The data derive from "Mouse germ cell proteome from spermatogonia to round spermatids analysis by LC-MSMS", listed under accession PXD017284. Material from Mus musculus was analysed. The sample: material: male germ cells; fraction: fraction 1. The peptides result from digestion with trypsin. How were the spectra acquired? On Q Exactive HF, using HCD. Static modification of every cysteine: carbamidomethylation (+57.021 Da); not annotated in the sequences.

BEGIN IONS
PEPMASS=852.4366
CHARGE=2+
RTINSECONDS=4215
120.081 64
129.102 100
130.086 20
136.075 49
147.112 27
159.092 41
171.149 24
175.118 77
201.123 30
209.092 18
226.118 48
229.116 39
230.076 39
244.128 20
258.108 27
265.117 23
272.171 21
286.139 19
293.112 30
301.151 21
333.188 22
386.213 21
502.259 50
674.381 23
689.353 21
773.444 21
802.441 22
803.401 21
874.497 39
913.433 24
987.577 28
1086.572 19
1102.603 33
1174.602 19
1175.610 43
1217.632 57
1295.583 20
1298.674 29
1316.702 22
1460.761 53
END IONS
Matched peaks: 175.12 [y1 +R] | 333.19 [y3 +SA] | 674.38 [y6 +VLE] | 773.44 [y7 +V] | 874.50 [y8 +T] | 987.58 [y9 +L] | 1102.60 [y10 +D] | 1217.63 [y11 +D] | 1316.70 [y12 +V] | 1460.76 [y14 +GS] | 244.13 [b2 +DK] | 301.15 [b3 +G] | 226.12 [b2-18] | 913.43 [b9-18]
Sequence: DKGSVDDLTVVLESAR
Confidence in the match: very high
Chemical formula: C71H122N20O28 | Mass error: -8.9 ppm | Share of listed intensity explained: 37% | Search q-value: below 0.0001 | Source protein: URB2 ribosome biogenesis 2 homolog (S. cerevisiae) (Urb2, E9Q7L1) | Position in protein: 1411-1426 | Taxon: Mus musculus | Neutral mass: 1702.859 Da | Order taken from the database: D1-K2, V11-E13, S14-A15